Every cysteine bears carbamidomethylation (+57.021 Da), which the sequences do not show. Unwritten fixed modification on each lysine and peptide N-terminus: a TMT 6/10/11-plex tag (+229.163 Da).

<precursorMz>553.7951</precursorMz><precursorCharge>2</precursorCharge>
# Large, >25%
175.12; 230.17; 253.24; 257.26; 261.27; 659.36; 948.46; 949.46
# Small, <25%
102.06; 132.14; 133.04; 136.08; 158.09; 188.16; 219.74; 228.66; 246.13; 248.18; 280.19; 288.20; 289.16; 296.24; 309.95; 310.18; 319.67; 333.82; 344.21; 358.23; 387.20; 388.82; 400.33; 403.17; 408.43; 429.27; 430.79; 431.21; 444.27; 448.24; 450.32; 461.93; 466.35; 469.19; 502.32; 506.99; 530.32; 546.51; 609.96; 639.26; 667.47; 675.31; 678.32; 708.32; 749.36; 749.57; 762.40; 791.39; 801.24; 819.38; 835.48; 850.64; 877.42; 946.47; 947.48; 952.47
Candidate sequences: {"QATECLR": "98%"}
Bonds covered: 6 of 6
Taxon: Mytilus galloprovincialis
Observed mass: 1105.576 Da
Peak assignments:
  102.06 imm E
  133.04 imm C(cam)
  158.09 y1-NH3
  175.12 y1
  230.17 intact tag
  288.20 y2
  358.23 b1
  403.17 internal ECL
  429.27 b2
  431.21 y3-NH3
  448.24 y3
  502.32 a3
  530.32 b3
  659.36 b4
  678.32 y5
  749.36 y6
  791.39 a5
  819.38 b5

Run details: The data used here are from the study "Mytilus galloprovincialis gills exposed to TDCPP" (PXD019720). Sample: Mytilus galloprovincialis. Recorded for this sample: run type: fraction series; material: gills; mixed conditions: control, solvent control (acetone) and TDCPP 10 µg/L at 7 and 28 days; extract: high pH reversed-phase peptide fraction; fraction: fraction 2. Proteolysis: trypsin. Instrument: LTQ Orbitrap Elite.